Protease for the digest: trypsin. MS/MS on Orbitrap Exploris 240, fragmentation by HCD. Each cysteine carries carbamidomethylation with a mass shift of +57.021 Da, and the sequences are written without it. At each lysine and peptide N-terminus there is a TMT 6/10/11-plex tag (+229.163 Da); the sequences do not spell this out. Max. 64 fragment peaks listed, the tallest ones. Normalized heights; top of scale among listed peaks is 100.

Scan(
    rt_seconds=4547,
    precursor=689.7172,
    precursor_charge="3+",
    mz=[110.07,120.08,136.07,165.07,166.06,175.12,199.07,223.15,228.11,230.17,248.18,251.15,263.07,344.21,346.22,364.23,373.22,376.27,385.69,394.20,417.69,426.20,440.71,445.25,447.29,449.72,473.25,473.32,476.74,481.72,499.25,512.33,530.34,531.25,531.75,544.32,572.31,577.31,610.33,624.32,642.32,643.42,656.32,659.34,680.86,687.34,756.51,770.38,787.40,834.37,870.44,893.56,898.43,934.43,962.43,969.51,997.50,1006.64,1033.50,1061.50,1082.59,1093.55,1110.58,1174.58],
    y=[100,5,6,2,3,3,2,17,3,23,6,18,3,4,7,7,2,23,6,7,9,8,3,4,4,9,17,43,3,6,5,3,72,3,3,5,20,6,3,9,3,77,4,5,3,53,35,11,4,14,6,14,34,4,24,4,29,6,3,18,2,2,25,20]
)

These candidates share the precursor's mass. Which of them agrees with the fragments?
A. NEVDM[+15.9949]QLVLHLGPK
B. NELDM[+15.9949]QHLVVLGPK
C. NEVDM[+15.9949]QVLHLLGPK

C. Matching the b and y ions to the spectrum gives 13 for A, 6 for B and 17 for C.

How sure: almost certain
Assigned peaks:
y1	376.27
y2	473.32
y3	530.34
y4	643.42
y5	756.51
y6	893.56
y6++	447.29
y7	1006.64
b1	344.21
b2	473.25
b3	572.31
b4	687.34
b5	834.37
b6	962.43
b7	1061.50
b8	1174.58
b9++	656.32
y3-H2O	512.33
b5-CH4SO	770.38
b6-CH4SO	898.43
b7-CH4SO	997.50
b8-CH4SO	1110.58
a2	445.25
a3	544.32
a4	659.34
a6	934.43
a7	1033.50
int. LH-CO	223.15
int. LH	251.15
int. DM[+15.9949]	263.07
int. LHL	364.23
Imm-H	110.07
tag ion	230.17